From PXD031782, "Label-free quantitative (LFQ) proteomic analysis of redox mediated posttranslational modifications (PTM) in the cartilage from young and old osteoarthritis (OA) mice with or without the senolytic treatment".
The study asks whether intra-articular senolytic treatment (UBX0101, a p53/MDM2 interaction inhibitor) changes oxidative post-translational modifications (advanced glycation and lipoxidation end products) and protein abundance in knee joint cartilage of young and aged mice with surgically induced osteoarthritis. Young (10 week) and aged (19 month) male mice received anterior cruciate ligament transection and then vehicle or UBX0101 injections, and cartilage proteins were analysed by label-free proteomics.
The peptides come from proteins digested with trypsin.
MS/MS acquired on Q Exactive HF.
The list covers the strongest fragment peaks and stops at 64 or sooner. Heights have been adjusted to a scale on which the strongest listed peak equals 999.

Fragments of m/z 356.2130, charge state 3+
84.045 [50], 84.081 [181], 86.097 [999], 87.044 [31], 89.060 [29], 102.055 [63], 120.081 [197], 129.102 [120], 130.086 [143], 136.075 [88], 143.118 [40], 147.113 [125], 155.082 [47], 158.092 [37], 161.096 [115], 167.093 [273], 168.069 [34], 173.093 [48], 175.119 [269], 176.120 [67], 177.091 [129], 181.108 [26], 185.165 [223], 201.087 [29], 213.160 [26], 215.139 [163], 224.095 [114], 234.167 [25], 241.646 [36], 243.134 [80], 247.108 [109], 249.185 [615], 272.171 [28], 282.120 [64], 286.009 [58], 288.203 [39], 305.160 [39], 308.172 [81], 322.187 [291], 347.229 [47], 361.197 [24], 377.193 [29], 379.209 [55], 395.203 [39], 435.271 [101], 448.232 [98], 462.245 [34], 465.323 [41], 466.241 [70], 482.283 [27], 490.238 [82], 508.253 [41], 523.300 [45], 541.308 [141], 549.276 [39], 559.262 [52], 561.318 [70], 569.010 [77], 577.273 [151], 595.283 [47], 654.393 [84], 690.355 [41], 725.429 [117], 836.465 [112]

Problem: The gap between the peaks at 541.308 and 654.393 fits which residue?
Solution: Gap 113.085: leucine or isoleucine (L/I), residue mass 113.084.

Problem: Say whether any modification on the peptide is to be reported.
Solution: Yes, the following: carbamidomethylation on H6.

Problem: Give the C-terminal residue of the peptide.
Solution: K, that is, lysine.

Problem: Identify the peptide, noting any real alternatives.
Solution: VLEALH[Carbamidomethyl]SIK (prob. 90%)

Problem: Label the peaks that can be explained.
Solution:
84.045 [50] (Imm-E-18), 84.081 [181] (Imm-K-17), 86.097 [999] (Imm-L/I), 87.044 [31] (n/a), 89.060 [29] (n/a), 102.055 [63] (Imm-E), 120.081 [197] (n/a), 129.102 [120] (y1-18), 130.086 [143] (y1-17), 136.075 [88] (n/a), 143.118 [40] (n/a), 147.113 [125] (y1), 155.082 [47] (n/a), 158.092 [37] (n/a), 161.096 [115] (n/a), 167.093 [273] (n/a), 168.069 [34] (n/a), 173.093 [48] (n/a), 175.119 [269] (n/a), 176.120 [67] (n/a), 177.091 [129] (n/a), 181.108 [26] (n/a), 185.165 [223] (a2), 201.087 [29] (n/a), 213.160 [26] (b2), 215.139 [163] (n/a), 224.095 [114] (n/a), 234.167 [25] (n/a), 241.646 [36] (n/a), 243.134 [80] (n/a), 247.108 [109] (n/a), 249.185 [615] (n/a), 272.171 [28] (n/a), 282.120 [64] (n/a), 286.009 [58] (n/a), 288.203 [39] (n/a), 305.160 [39] (n/a), 308.172 [81] (n/a), 322.187 [291] (n/a), 347.229 [47] (y3), 361.197 [24] (n/a), 377.193 [29] (int. LH[Carbamidomethyl]S-18), 379.209 [55] (int. ALH[Carbamidomethyl]), 395.203 [39] (int. LH[Carbamidomethyl]S), 435.271 [101] (n/a), 448.232 [98] (n/a), 462.245 [34] (n/a), 465.323 [41] (n/a), 466.241 [70] (int. ALH[Carbamidomethyl]S), 482.283 [27] (n/a), 490.238 [82] (n/a), 508.253 [41] (int. EALH[Carbamidomethyl]), 523.300 [45] (y4-18), 541.308 [141] (y4), 549.276 [39] (n/a), 559.262 [52] (n/a), 561.318 [70] (n/a), 569.010 [77] (n/a), 577.273 [151] (n/a), 595.283 [47] (n/a), 654.393 [84] (y5), 690.355 [41] (n/a), 725.429 [117] (y6), 836.465 [112] (y7-18)

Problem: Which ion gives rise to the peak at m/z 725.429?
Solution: m/z 725.429: y6, the last 6 residues (ALHSIK), charge 1+.